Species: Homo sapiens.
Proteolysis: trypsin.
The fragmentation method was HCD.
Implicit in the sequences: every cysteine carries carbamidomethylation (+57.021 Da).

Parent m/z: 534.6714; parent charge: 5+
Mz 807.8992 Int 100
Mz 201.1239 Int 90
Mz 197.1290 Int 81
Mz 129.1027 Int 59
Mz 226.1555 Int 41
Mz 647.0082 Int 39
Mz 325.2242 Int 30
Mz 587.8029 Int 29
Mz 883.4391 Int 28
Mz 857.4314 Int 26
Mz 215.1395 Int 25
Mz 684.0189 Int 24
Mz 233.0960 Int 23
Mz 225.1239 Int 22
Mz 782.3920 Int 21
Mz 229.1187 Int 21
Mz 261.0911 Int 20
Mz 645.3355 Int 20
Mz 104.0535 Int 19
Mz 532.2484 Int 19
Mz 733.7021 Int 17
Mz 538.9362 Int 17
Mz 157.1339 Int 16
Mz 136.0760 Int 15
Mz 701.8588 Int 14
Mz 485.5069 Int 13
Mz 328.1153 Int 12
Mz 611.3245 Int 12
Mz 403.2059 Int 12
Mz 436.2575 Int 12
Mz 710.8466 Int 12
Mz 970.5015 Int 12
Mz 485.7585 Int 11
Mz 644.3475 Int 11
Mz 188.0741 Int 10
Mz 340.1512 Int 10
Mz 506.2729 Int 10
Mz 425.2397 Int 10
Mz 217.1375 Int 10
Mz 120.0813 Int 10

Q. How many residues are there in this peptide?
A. 22 residues.

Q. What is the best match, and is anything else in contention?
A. ELDIMEPKVPDDIYKTHLENNR (99%)

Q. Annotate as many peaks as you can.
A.
y3	403.2059
y4	532.2484
y5	645.3355
y6	782.3920
y7	883.4391
y8++	506.2729
y9++	587.8029
y10++	644.3475
y11++	701.8588
y13++	807.8992
y13+++	538.9362
y14++	857.4314
y16+++	647.0082
y18+++	733.7021
b2-H2O	225.1239
b3-H2O	340.1512
a2	215.1395
int(VP)	197.1290
int(LD-CO)	201.1239
int(PK)	226.1555
int(LD)	229.1187
int(ME-CO)	233.0960
int(ME)	261.0911
int(PKV)	325.2242
int(PDD)	328.1153
imm(M)	104.0535
imm(Y)	136.0760

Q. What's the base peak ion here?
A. Assignment for m/z 807.8992: y13++, i.e. the last 13 residues (PDDIYKTHLENNR), charge 2+.

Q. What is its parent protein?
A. 26S proteasome non-ATPase regulatory subunit 2 (PSMD2, Q13200), residues 336 to 357.

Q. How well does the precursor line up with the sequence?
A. Since the calculated m/z is 534.6706, the error works out to +1.5 ppm.

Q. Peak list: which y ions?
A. y3, y4, y5, y6, y7, y8, y9, y10, y11, y13, y14, y16 and y18.